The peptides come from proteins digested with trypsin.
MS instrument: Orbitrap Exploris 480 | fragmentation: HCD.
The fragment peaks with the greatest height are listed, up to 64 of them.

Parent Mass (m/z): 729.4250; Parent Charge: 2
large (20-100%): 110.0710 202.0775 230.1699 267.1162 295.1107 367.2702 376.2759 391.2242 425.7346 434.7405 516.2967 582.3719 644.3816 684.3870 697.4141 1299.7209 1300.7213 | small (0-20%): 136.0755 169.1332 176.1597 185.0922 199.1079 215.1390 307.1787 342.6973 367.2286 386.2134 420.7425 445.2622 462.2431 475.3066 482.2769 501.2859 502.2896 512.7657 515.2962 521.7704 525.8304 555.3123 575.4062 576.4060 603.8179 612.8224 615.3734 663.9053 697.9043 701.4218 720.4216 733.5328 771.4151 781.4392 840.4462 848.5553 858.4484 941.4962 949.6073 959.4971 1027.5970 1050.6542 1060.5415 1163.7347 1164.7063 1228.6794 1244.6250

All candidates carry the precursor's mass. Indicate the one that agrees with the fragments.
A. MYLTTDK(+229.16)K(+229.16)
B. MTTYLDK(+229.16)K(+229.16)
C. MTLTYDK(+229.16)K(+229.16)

Option A. b and y ions with a match: 11 for A, 4 for B and 4 for C.

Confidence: 99%
Fragment ions: tag ion 230.1699, a2 267.1162, y1 376.2759, y6²⁺ 582.3719, b2 295.1107, y5²⁺ 525.8304, y5 1050.6542, parent-H2O²⁺ 720.4216, y4 949.6073, y2 733.5328, y4²⁺ 475.3066, y6 1163.7347, y7²⁺ 663.9053, imm Y 136.0755, y3 848.5553